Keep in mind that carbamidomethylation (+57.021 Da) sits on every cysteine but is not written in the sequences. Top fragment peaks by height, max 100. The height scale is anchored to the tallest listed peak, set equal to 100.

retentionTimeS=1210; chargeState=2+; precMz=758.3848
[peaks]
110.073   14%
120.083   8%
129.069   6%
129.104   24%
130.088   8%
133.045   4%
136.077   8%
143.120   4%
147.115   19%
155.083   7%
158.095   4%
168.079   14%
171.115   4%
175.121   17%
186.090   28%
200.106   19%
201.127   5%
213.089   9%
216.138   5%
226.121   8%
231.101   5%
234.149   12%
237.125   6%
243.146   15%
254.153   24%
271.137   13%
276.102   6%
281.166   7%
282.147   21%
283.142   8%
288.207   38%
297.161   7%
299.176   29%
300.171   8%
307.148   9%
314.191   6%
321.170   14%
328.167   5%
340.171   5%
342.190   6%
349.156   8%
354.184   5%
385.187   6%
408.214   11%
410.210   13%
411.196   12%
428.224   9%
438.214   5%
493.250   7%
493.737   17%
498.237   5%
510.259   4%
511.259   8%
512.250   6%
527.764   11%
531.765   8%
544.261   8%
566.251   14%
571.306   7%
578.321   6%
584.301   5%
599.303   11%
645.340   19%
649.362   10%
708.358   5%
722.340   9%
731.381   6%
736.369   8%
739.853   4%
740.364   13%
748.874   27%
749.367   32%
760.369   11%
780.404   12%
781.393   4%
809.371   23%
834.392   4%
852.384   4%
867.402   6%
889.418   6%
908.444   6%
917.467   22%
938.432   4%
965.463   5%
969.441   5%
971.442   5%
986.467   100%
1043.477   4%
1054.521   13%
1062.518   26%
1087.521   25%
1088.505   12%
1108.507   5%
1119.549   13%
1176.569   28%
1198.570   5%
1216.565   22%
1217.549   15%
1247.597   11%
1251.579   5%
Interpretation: SGGFLHHMAGLSSSK
Posterior probability: 99%
PTMs: none
Elemental formula: C65H102N20O20S
Precursor mass error: +16.5 ppm
From protein: Polymerase delta-interacting protein 3 (POLDIP3, Q9BY77)
Species: Homo sapiens
Annotation:
- 110.073: imm(H)
- 120.083: imm(F)
- 129.104: y(1)-H2O
- 130.088: y(1)-NH3
- 147.115: y(1)
- 216.138: y(2)-H2O
- 234.149: y(2)
- 349.156: b(4)
- 408.214: y(4)
- 498.237: b(10)²⁺
- 527.764: y(10)²⁺
- 571.306: a(6)
- 578.321: y(6)
- 584.301: y(11)²⁺
- 599.303: b(6)
- 649.362: y(7)
- 736.369: b(7)
- 749.367: precursor-H2O²⁺
- 780.404: y(8)
- 867.402: b(8)
- 917.467: y(9)
- 938.432: b(9)
- 1054.521: y(10)

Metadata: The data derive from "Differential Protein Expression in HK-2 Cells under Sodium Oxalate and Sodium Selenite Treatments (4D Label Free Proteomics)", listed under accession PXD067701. The sample was obtained from Homo sapiens. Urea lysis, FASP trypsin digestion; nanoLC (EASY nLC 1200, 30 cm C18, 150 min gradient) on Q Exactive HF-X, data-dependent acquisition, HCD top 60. Sample details: strain: HK-2; material: cells; treatment: sodium oxalate. Proteolysis was carried out with trypsin. Fragmentation was done with HCD.